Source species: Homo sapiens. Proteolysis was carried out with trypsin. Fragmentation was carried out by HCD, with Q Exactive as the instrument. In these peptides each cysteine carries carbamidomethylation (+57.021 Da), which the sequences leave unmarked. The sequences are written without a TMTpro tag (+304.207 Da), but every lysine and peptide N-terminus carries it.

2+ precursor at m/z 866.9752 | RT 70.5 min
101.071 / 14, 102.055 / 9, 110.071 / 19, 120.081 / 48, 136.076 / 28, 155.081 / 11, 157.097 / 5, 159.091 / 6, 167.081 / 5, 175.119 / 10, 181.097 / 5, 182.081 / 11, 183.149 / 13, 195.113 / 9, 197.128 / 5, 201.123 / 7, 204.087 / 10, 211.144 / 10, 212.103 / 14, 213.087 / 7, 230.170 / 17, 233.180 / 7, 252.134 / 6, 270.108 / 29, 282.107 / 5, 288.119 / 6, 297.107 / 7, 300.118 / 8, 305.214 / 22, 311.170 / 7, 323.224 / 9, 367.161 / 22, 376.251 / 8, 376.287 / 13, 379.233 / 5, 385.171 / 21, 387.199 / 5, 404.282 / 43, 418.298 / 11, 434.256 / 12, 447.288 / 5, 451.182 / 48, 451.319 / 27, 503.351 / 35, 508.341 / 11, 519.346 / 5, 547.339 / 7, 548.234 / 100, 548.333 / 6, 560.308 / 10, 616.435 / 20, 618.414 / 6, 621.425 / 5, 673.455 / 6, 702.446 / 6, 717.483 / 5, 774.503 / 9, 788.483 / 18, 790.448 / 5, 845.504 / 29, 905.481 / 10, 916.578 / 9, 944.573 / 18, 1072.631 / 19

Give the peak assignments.
y1 +Y	182.081
y2 +D	297.107
y4 +PG	451.182
y5 +P	548.234
b1 +V	404.282
b2 +V	503.351
b3 +L	616.435
b4 +G	673.455
b5 +D	788.483
b6 +G	845.504
b7 +V	944.573
b8 +Q	1072.631
a1	376.287
a7	916.578
internal PG	155.081
internal GV	157.097
internal LP-CO	183.149
internal PP	195.113
internal LP	211.144
internal PPG	252.134
internal PGD	270.108
internal PPGD	367.161
imm. Q	101.071
imm. Y	136.076
tag ion	305.214

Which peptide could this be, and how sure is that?
VVLGDGVQLPPGDY
Match probability: 99%

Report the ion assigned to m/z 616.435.
It is b3 at m/z 616.435: the first 3 residues (VVL), charge 1+.

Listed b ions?
b1, b2, b3, b4, b5, b6, b7 and b8.

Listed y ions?
y1, y2, y4 and y5.

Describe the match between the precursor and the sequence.
The calculated m/z comes out at 866.9757, for an error of -0.5 ppm.